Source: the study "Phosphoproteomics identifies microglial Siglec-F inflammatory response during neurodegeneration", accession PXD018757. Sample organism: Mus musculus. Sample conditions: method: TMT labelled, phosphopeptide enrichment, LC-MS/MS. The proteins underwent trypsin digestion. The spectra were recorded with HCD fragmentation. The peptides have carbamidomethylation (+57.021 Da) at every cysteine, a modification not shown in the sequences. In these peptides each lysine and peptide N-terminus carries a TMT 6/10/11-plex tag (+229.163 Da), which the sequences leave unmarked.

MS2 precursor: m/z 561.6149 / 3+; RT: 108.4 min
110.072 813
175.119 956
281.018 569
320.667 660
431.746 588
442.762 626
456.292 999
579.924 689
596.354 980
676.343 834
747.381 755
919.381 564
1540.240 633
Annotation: -
Sequence: unassigned
Precursor neutral mass: 1681.823 Da